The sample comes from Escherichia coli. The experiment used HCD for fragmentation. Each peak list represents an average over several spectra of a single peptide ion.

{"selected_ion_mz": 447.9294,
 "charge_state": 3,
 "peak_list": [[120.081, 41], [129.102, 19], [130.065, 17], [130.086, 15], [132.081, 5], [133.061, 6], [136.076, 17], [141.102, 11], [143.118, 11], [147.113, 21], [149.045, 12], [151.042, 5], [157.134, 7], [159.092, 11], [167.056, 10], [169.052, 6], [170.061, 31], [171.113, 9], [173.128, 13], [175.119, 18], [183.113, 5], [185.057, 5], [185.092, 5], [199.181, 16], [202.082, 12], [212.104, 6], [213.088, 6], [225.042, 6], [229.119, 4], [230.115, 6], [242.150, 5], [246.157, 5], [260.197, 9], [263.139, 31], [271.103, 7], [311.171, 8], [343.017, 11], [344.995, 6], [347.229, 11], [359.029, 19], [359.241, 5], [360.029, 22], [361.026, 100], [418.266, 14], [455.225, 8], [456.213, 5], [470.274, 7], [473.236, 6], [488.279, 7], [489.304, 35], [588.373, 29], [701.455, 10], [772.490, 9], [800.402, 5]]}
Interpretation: SNSLAPAIVAASIK
ID confidence: very strong, 99%
PTMs: none
Elemental formula: C59H104N16O19
Calculated monoisotopic mass: 1340.7664 Da
Share of listed intensity explained: 32%
Bond coverage: 10 of 13
Protein match: 2-amino-3-ketobutyrate coenzyme A ligase (kbl, P0AB77)
Position in protein: 274-287
Peak labels: {"129.102": "y1-H2O", "130.086": "y1-NH3", "147.113": "y1", "185.057": "b2-NH3", "202.082": "b2", "212.104": "internal AAS-H2O", "230.115": "internal AAS", "242.150": "internal VAA", "260.197": "y2", "271.103": "b3-H2O", "347.229": "y3", "418.266": "y4", "455.225": "b5-H2O", "456.213": "b5-NH3", "473.236": "b5", "489.304": "y5", "588.373": "y6", "701.455": "y7", "772.490": "y8"}